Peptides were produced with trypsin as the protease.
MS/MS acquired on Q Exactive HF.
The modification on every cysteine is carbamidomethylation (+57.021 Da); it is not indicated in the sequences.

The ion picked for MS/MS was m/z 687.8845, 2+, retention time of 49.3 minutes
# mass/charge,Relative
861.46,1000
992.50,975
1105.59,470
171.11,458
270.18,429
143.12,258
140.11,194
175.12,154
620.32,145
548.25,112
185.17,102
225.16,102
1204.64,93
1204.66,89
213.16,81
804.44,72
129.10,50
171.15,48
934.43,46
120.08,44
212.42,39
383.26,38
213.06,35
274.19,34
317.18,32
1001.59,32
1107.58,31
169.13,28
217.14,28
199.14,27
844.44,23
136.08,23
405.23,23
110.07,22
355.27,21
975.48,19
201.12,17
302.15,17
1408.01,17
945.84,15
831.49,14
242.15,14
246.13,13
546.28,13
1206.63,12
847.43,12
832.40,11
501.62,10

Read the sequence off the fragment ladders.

Converting the precursor at m/z 687.8845 (2+) to neutral mass gives 1373.754 Da.

We read the y series from the C-terminus, starting from water plus a proton (19.018):
y1 175.12: +156.10 = R
y2 274.19: +99.07 = V
y3 405.23: +131.04 = M
y5 620.32: +215.09 = possibly N + T, or Q + S (order not shown)
y(n) 804.44: +184.12 = possibly A + L/I (order not shown)
y(n) 861.46: +57.02 = G
y(n) 992.50: +131.04 = M
y(n) 1105.59: +113.09 = L/I
y(n) 1204.66: +99.07 = V
Delta (MH+ - last y): 170.10 = possibly A + V, or G + L/I (order not shown)

Start at 1.007 (a proton) and follow the b series from the N-terminus:
b2 171.11: +170.10 = possibly A + V, or G + L/I (order not shown)
b3 270.18: +99.07 = V
b4 383.26: +113.08 = L/I

Together the steps give <170.10>VLMG<184.12><215.09>MVR, with each open stretch written as its mass. Leu and Ile weigh the same, so both are written L.

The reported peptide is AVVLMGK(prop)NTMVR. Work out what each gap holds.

AV accounts for the 170.10 gap (calc. 170.106).
K(prop) accounts for the 184.12 gap (calc. 184.121).
NT accounts for the 215.09 gap (calc. 215.091).
Total: 1373.752 Da calculated, 1373.754 Da from the precursor.

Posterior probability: 0.90
Peak identities: 143.12 (a2), 171.11 (b2), 171.15 (VV-CO internal), 175.12 (y1), 185.17 (VL-CO internal), 199.14 (VV internal), 213.16 (VL internal), 242.15 (GK(prop) internal), 270.18 (b3), 274.19 (y2), 302.15 (LMG internal), 355.27 (a4), 383.26 (b4), 405.23 (y3), 620.32 (y5), 804.44 (y6), 844.44 (y7-NH3), 861.46 (y7), 975.48 (y8-NH3), 992.50 (y8), 1105.59 (y9), 1204.66 (y10)